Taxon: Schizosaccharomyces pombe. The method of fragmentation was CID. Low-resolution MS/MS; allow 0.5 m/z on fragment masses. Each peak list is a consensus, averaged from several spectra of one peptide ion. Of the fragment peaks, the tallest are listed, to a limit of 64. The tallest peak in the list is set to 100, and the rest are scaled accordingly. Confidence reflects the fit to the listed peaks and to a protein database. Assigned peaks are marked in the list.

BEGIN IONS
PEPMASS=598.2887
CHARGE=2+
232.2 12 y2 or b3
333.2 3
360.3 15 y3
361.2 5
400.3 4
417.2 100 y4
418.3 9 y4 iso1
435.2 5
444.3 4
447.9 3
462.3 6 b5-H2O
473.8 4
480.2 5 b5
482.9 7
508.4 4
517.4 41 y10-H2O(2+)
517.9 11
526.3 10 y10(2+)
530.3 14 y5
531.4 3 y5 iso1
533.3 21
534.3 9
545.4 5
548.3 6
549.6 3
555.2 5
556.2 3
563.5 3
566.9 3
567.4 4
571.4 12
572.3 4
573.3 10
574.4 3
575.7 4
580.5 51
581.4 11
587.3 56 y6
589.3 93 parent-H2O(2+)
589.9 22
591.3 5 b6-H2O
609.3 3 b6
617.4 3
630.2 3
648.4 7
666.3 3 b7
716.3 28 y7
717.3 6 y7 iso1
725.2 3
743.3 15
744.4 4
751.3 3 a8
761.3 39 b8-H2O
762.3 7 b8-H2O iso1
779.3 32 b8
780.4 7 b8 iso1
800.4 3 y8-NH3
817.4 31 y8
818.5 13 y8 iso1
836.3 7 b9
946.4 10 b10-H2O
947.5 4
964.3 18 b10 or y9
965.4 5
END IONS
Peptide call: GSSFTEGIGQGR [99%]
Theoretical neutral mass: 1194.5629 Da
Cleavages seen: 7 of 11
Taxon: Schizosaccharomyces pombe